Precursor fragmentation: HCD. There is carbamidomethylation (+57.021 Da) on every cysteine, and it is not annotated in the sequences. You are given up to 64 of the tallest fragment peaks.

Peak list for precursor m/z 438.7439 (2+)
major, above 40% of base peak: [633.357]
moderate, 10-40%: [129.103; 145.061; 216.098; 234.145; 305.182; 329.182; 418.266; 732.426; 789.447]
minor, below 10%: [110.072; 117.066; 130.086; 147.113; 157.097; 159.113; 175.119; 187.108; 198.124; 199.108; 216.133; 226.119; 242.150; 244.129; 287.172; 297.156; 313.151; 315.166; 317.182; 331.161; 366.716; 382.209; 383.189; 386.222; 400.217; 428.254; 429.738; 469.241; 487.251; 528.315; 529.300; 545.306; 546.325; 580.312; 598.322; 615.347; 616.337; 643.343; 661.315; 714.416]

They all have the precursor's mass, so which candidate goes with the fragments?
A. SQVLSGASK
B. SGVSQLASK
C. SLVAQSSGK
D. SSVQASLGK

Answer: B (SGVSQLASK). Matching the b and y ions to the spectrum gives 8 for A, 14 for B, 2 for C and 2 for D.

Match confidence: secure
Peak assignments:
117.066	a2
129.103	y1-H2O
130.086	y1-NH3
145.061	b2
147.113	y1
157.097	int. GV
159.113	int. VS-CO
187.108	int. VS
216.098	int. SQ
216.133	a3
226.119	b3-H2O
234.145	y2
242.150	int. QL
244.129	b3
287.172	y3-H2O
297.156	int. VSQ-H2O
305.182	y3
313.151	b4-H2O
315.166	int. VSQ
317.182	y6^2
329.182	int. SQL
331.161	b4
366.716	y7^2
386.222	y8-H2O^2
400.217	int. SQLA
418.266	y4
428.254	int. VSQL
429.738	prec-H2O^2
528.315	y5-H2O
529.300	y5-NH3
546.325	y5
615.347	y6-H2O
616.337	y6-NH3
633.357	y6
643.343	b7
714.416	y7-H2O
732.426	y7
789.447	y8